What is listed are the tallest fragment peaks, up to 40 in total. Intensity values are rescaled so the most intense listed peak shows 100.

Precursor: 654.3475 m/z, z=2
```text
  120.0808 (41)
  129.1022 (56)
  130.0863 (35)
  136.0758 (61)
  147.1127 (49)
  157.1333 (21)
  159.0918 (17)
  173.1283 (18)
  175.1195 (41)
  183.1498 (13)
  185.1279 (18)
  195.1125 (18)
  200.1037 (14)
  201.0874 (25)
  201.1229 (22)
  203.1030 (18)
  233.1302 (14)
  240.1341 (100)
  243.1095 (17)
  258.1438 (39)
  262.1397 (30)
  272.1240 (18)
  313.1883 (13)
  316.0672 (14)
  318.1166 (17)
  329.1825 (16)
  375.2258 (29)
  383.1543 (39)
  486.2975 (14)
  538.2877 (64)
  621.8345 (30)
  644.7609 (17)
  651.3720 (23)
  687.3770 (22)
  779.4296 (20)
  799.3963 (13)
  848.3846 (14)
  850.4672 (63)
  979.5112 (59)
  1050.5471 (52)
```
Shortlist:
  GSLAEAQIYLDK: confident
Chemical formula: C58H94N14O20 | Calculated monoisotopic mass: 1306.6769 Da | Bond coverage: 9 of 11 | Protein: Antiviral innate immune response effector IFIT1 (Ifit1, Q64282) | Position in protein: 106-117 | Organism: Mus musculus | Precursor neutral mass: 1306.680 Da
Fragment assignments:
ion	m/z
y1-H2O	129.1022
y1-NH3	130.0863
Imm-Y	136.0758
y1	147.1127
LA-CO internal	157.1333
SL-CO internal	173.1283
LA internal	185.1279
AQ internal	200.1037
AE internal	201.0874
SL internal	201.1229
b3-H2O	240.1341
b3	258.1438
y2	262.1397
AEA internal	272.1240
AQI internal	313.1883
b4	329.1825
y3	375.2258
y4	538.2877
y5	651.3720
y6	779.4296
y7	850.4672
y8	979.5112
y9	1050.5471

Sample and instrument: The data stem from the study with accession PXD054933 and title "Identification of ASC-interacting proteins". Organism of origin: Mus musculus. BMDMs primed with LPS (500 ng/mL, 4 h) then ATP (5 mM, 20 min); lysates immunoprecipitated with anti-ASC antibody; LC-MS/MS on Q Exactive HF. Sample conditions: material: bone marrow-derived macrophages; genotype: Asc knockout; treatment: LPS plus ATP; dose: LPS 500 ng/mL, ATP 5 mM; extract: anti-ASC immunoprecipitation. Cleavage enzyme: trypsin. The measurements used Q Exactive HF as the mass spectrometer and HCD for fragmentation.